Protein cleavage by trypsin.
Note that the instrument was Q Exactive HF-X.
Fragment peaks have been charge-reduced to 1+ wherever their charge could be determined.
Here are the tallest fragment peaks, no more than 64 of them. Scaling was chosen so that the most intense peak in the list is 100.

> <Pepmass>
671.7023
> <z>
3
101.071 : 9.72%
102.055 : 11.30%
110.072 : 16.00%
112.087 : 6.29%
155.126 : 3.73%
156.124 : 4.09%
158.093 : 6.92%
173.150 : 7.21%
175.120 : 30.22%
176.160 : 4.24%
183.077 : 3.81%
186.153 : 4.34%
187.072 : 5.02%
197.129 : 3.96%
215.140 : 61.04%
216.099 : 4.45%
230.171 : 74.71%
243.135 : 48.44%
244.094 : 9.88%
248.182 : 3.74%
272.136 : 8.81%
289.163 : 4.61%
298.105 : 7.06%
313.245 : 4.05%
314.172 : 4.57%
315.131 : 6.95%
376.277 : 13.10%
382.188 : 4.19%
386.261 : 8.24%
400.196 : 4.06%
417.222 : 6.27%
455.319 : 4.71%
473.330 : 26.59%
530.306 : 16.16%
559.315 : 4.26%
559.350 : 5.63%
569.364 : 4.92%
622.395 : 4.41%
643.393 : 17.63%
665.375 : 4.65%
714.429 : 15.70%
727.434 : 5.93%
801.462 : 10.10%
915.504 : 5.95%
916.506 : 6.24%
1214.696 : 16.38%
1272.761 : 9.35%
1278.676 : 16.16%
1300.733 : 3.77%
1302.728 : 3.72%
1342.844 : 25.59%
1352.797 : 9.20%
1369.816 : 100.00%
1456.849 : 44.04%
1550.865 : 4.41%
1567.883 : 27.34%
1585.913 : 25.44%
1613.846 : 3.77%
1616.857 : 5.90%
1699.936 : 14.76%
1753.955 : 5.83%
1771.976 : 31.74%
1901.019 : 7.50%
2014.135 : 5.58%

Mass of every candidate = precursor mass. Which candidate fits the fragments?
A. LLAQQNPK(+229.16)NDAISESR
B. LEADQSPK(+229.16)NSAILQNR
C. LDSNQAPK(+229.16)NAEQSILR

B = LEADQSPK(+229.16)NSAILQNR.

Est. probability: 0.99
Fragment assignments: immonium Q (101.07), immonium E (102.06), immonium R-NH3 (112.09), y1-NH3+ (158.09), y1+ (175.12), internal AD (187.07), a2+ (215.14), internal QS (216.10), cleaved tag (230.17), b2+ (243.14), internal DQ (244.09), y2-NH3+ (272.14), y2+ (289.16), b3+ (314.17), internal ADQ (315.13), y3-NH3+ (400.20), y3+ (417.22), internal PK(+229.16) (455.32), y4+ (530.31), internal PK(+229.16)N (569.36), y5+ (643.39), y6+ (714.43), internal PK(+229.16)NSA (727.43), y7+ (801.46), y8+ (915.50), y8+ M+1 (916.51), y9+ (1272.76), y10-NH3+ (1352.80), y10+ (1369.82), y11+ (1456.85), y12-NH3+ (1567.88), y13+ (1699.94), y14-NH3+ (1753.96)